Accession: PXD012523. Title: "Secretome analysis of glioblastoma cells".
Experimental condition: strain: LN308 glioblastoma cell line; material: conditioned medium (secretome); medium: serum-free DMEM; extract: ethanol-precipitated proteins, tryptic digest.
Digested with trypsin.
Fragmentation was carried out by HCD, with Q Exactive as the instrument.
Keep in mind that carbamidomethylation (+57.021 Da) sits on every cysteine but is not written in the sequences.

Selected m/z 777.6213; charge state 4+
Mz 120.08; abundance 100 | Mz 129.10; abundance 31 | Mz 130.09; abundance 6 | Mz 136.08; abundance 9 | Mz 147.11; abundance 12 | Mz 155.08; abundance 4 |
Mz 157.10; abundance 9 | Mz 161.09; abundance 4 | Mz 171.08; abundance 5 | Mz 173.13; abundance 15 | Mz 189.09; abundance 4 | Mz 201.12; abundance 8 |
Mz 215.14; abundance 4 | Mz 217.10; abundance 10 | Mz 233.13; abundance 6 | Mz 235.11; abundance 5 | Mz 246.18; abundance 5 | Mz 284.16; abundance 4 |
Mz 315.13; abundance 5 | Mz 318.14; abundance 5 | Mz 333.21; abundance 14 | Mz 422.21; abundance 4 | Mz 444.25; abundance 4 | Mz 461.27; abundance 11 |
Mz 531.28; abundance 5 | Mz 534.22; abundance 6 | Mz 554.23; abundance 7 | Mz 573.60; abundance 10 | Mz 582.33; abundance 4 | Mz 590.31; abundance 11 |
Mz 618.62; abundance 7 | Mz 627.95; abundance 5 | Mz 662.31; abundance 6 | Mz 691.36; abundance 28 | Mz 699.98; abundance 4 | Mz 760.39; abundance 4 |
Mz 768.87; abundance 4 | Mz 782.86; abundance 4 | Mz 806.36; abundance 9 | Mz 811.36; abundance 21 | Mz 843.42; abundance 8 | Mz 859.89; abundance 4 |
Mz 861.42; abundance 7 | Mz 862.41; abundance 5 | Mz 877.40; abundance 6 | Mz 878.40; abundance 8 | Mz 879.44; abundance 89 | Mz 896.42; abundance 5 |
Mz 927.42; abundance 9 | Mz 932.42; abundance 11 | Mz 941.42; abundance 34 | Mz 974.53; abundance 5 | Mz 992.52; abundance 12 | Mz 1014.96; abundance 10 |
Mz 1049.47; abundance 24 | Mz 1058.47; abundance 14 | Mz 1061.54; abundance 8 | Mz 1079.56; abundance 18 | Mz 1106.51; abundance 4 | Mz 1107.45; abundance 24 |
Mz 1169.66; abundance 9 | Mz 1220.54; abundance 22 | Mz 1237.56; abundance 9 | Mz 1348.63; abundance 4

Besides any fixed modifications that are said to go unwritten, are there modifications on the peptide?
Negative.

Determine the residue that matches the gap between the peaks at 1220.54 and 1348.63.
The peaks are 128.09 apart, matching lysine (K) with residue mass 128.09.

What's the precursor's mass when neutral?
Neutral mass: 3106.456 Da; formula: (m/z − 1.00728) × 4.

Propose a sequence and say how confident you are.
VGFCRGEADDLKSEGPYFSLTSTEQSVK
Estimated confidence: 0.99

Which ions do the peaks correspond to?
147.11 y1, 246.18 y2, 333.21 y3, 461.27 y4, 590.31 y5, 691.36 y6, 879.44 y8, 992.52 y9, 1079.56 y10, 157.10 b2, 806.36 b7, 877.40 b8, 1107.45 b10, 554.23 b10++, 1220.54 b11, 1348.63 b12, 782.86 b14++, 811.36 b15++, 859.89 b16++, 573.60 b16+++, 941.42 b17++, 627.95 b17+++, 1014.96 b18++, 1058.47 b19++, 130.09 y1-NH3, 444.25 y4-NH3, 760.39 y7-H2O, 861.42 y8-H2O, 862.41 y8-NH3, 1061.54 y10-H2O, 531.28 y10-H2O++, 932.42 b17-H2O++, 1049.47 b19-H2O++, 1106.51 b20-NH3++, 129.10 a2, 155.08 GP internal, 161.09 TS-CO internal, 171.08 TS-H2O internal, 173.13 SL-CO internal, 189.09 TS internal, 201.12 SL internal, 215.14 LT internal, 217.10 FS-H2O internal, 235.11 FS internal, 318.14 GPY internal, 120.08 Imm-F, 136.08 Imm-Y

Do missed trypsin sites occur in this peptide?
The enzyme failed to cut after R5 and K12, giving a count of 2.

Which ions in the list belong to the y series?
y1, y2, y3, y4, y5, y6, y8, y9 and y10.

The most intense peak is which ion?
m/z 120.08 represents Imm-F, namely the immonium ion of phenylalanine.

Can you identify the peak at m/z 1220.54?
Assignment for m/z 1220.54: b11, i.e. the first 11 residues (VGFCRGEADDL), charge 1+.